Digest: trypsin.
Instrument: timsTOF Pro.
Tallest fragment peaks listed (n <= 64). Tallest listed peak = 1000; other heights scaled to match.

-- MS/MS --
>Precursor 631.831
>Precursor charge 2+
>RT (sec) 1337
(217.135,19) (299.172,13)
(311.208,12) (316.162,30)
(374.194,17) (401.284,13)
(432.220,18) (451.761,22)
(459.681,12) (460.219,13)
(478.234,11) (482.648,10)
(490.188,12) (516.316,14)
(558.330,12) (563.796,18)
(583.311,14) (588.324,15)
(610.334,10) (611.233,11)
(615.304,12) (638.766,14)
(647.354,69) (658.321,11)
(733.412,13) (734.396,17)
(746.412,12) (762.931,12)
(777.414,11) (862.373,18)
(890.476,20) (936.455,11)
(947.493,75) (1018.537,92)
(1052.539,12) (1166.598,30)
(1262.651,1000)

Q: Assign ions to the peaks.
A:
- 401.284: y3 +LLR
- 516.316: y4 +D
- 647.354: y5 +M
- 746.412: y6 +V
- 890.476: y8 +SG
- 947.493: y9 +G
- 1018.537: y10 +A
- 583.311: y11^2 +F
- 316.162: b3 +PFA
- 460.219: b5 +GS
- 862.373: b9
- 217.135: a2
- 1262.651: precursor

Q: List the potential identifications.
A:
1. PFAGSGVMDLLR [0.99]

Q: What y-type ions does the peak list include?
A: y3, y4, y5, y6, y8, y9, y10 and y11.